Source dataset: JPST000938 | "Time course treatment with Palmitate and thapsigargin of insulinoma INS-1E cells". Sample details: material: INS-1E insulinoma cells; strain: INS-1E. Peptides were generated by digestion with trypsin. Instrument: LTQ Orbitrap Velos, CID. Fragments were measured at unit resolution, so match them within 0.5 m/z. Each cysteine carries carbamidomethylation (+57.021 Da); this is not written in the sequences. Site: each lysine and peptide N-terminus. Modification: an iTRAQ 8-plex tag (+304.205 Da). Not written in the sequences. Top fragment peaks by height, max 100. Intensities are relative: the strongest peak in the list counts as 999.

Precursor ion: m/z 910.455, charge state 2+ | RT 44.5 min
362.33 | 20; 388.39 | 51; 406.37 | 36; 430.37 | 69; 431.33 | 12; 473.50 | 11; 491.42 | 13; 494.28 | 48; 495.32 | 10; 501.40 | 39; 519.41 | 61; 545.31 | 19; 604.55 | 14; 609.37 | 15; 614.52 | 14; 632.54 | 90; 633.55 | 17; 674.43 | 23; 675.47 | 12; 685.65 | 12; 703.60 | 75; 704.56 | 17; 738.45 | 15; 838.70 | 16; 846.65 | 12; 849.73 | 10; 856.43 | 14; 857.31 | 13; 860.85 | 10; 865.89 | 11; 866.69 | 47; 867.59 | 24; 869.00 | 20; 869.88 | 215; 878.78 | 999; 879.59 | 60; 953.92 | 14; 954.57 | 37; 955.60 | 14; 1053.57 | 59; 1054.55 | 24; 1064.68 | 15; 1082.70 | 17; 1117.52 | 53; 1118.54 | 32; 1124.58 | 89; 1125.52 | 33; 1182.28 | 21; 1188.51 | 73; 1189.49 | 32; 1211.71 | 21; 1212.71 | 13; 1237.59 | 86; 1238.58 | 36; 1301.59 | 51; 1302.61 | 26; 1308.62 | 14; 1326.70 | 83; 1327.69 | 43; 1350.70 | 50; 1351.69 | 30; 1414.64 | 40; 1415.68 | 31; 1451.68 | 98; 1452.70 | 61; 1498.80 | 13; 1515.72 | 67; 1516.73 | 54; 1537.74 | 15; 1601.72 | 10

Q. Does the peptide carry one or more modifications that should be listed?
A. Yep: oxidation on M12.

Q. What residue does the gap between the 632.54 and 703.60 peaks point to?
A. Between the peaks lies a gap of 71.06, matching alanine (A), for which the residue mass is 71.04.

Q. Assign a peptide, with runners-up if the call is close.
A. TILAYSEEDTAM[Oxidation]R
Confidence in the match: 99%
Competing matches: none

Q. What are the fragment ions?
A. b(1) (406.37) | y(4) (494.28) | y(4) M+1 (495.32) | b(2)-H2O (501.40) | b(2) (519.41) | b(3) (632.54) | b(3) M+1 (633.55) | b(4) (703.60) | b(4) M+1 (704.56) | b(5) (866.69) | b(5) M+1 (867.59) | y(8) (954.57) | y(8) M+1 (955.60) | b(7)-H2O (1064.68) | b(7) (1082.70) | y(9) (1117.52) | y(9) M+1 (1118.54) | y(10) (1188.51) | y(10) M+1 (1189.49) | b(8) (1211.71) | b(8) M+1 (1212.71) | y(11) (1301.59) | y(11) M+1 (1302.61) | b(9) (1326.70) | b(9) M+1 (1327.69) | y(12) (1414.64) | y(12) M+1 (1415.68) | b(11) (1498.80)

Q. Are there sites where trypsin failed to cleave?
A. No missed sites.